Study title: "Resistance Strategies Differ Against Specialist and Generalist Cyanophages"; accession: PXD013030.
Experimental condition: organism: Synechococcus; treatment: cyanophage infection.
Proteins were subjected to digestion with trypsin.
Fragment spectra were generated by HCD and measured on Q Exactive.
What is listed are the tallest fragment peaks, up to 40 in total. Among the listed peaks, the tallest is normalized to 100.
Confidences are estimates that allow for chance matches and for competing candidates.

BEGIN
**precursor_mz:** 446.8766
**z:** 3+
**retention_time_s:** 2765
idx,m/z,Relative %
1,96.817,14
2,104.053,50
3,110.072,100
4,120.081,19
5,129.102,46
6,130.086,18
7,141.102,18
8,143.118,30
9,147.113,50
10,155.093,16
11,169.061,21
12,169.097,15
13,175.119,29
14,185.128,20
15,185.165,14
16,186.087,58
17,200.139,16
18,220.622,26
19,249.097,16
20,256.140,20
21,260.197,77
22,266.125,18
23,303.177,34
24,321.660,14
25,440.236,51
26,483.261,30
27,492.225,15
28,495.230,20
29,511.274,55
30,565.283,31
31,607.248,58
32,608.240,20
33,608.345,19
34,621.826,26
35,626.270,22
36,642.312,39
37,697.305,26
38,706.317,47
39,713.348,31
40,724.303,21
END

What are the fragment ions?
- y1+, 175.119
- y3+, 303.177
- y4+, 440.236
- y4++, 220.622
- y5+, 511.274
- y5++, 256.140
- y6+, 642.312
- y6++, 321.660
- y7+, 713.348
- b2+, 266.125
- b5+, 495.230
- b6+, 626.270
- b7+, 697.305
- b2-NH3+, 249.097
- M immonium, 104.053
- H immonium, 110.072

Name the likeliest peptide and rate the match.
#1 HQAGTMAMAHAGR (confident)

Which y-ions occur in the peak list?
y1, y3, y4, y5, y6 and y7.